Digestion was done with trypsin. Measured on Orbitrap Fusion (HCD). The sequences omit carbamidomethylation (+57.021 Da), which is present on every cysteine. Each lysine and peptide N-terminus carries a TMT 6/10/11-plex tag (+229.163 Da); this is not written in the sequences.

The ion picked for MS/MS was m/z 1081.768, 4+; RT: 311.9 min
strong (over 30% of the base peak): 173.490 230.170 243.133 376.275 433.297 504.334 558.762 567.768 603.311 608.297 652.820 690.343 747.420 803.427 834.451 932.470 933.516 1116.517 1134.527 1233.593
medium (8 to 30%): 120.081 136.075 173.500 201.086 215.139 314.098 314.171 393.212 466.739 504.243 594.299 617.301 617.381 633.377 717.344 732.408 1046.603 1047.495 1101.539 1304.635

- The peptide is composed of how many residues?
  35 residues.

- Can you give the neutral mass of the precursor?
  It is 4323.043 Da, since (m/z − 1.00728) × 4 gives that value.

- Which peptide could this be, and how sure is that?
  CNVSLEDSVAELELFDVDTSQSGEYTCIVSNEAGK, probability 99%

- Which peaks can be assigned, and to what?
  834.451 -> y6, 433.297 -> y2, 504.334 -> y3, 933.516 -> y7, 803.427 -> b5, 376.275 -> y1, 747.420 -> y5, 1134.527 -> b8, 603.311 -> b3, 690.343 -> b4, 1116.517 -> b8-H2O, 230.170 -> cleaved tag, 932.470 -> b6, 243.133 -> internal-LE, 1233.593 -> b9, 633.377 -> y4, 201.086 -> internal-AE, 1047.495 -> b7, 1046.603 -> y8, 215.139 -> internal-LE-CO, 120.081 -> imm(F), 136.075 -> imm(Y), 504.243 -> b2, 1304.635 -> b10, 314.171 -> internal-AEL

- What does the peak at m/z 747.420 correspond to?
  m/z 747.420 is assigned as y5, that is, the last 5 residues (NEAGK), charge 1+.

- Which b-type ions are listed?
  b2, b3, b4, b5, b6, b7, b8, b9 and b10.

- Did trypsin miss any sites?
  No.